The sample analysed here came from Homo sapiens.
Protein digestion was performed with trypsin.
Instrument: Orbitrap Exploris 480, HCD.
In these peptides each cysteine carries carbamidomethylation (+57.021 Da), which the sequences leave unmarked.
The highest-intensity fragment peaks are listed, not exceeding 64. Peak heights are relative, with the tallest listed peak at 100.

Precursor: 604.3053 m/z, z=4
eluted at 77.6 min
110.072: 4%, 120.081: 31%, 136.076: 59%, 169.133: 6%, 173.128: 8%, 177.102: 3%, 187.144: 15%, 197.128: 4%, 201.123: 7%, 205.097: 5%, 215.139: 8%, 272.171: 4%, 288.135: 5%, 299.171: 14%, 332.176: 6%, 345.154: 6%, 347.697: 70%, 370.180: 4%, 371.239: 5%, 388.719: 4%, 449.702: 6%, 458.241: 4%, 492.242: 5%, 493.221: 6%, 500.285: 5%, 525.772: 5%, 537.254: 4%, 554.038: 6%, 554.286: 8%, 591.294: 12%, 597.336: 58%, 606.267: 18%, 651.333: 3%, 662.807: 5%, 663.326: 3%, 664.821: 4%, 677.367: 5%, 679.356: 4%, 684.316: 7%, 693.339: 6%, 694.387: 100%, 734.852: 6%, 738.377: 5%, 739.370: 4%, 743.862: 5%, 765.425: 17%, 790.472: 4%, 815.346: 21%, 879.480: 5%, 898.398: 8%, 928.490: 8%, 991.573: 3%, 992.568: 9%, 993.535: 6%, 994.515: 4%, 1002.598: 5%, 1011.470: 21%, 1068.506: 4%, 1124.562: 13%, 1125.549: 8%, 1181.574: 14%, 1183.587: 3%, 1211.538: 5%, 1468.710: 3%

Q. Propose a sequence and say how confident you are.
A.
1. LNDGHFMPVLGFGTYAPPEVPR, 0.99

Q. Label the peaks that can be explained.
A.
- immonium H, 110.072
- immonium F, 120.081
- immonium Y, 136.076
- int(PV-CO), 169.133
- int(GF-CO), 177.102
- int(PV), 197.128
- int(GF), 205.097
- y2, 272.171
- y5++, 299.171
- y6++, 347.697
- y3, 371.239
- y4, 500.285
- b11++, 591.294
- y5, 597.336
- b12++, 664.821
- y6-NH3, 677.367
- b6, 684.316
- b13++, 693.339
- y6, 694.387
- b14-H2O++, 734.852
- b14++, 743.862
- y7, 765.425
- b7, 815.346
- y8, 928.490
- b9, 1011.470
- b10, 1124.562
- b11, 1181.574
- b14-H2O, 1468.710

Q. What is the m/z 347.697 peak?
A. At m/z 347.697 the ion is y6++, which denotes the last 6 residues (PPEVPR), charge 2+.

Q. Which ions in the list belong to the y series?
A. y2, y3, y4, y5, y6, y7 and y8.

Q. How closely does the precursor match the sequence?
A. The deviation from the calculated m/z of 604.3045 is +1.3 ppm.

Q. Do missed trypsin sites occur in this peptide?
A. None.